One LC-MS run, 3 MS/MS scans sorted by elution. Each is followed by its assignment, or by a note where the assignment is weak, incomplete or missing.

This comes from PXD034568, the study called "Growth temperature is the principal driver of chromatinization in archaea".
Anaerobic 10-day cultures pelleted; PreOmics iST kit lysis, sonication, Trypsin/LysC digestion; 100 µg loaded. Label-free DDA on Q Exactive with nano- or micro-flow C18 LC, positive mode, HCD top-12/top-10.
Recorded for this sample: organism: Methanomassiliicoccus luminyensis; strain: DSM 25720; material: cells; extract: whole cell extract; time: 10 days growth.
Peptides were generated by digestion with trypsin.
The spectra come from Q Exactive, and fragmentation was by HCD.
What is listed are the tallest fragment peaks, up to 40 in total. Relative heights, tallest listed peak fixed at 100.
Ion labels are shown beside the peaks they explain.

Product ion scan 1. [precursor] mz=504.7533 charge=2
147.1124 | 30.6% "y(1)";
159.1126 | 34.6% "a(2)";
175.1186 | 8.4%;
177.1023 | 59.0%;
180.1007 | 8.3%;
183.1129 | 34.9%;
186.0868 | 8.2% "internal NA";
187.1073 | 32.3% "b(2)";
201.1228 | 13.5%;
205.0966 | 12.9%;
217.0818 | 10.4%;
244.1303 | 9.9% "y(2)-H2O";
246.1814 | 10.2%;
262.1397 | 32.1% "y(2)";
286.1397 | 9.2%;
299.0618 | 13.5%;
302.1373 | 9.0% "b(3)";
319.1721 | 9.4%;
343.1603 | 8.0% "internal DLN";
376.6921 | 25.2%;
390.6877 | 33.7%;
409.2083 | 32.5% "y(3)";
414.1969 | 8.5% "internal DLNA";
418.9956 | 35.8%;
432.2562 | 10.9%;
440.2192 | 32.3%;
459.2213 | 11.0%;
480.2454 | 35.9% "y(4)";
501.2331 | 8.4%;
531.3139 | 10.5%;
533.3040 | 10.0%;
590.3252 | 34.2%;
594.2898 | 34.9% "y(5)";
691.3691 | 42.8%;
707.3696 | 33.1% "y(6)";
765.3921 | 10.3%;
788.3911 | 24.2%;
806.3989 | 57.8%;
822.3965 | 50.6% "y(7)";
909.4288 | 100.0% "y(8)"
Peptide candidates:
* VSDLNAFDK, probability 99%
Modified residues: none
Precursor mass error: -0.3 ppm
Order not shown by the fragments: none

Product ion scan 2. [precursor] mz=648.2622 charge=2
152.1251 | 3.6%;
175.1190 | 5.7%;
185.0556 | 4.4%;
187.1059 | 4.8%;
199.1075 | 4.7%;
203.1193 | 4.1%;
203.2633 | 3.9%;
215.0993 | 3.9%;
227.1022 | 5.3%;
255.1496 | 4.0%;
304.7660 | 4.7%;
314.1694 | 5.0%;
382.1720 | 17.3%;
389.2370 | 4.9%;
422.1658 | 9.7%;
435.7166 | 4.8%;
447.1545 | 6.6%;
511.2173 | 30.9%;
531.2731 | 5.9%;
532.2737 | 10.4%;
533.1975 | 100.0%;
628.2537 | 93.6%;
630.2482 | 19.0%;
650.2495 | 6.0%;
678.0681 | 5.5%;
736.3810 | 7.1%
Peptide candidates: no reliable match

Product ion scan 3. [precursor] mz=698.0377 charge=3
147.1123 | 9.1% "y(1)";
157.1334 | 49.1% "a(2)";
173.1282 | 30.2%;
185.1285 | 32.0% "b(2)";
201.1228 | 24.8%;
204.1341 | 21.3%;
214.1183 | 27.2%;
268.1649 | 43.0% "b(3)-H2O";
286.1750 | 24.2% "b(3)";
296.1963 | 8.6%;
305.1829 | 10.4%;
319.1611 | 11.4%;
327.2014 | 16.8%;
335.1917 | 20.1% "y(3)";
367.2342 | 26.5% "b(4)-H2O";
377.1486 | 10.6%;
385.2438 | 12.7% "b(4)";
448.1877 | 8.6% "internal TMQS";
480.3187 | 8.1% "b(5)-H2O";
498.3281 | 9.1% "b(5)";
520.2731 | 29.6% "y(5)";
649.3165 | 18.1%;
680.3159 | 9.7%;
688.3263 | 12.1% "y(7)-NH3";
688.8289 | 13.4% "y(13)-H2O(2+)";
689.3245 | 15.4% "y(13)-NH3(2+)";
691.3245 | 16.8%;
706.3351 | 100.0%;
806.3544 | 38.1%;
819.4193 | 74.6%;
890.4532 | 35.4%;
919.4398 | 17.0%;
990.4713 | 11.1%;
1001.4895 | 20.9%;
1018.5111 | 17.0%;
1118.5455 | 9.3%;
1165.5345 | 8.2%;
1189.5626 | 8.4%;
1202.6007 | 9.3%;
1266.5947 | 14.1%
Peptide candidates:
* ALTVLSLETMQSLGQGQSTK, probability 90%
Modified residues: none
Precursor mass error: +1.5 ppm
Order not shown by the fragments: A1-L2, S6-Q15, G16-Q17, S18-T19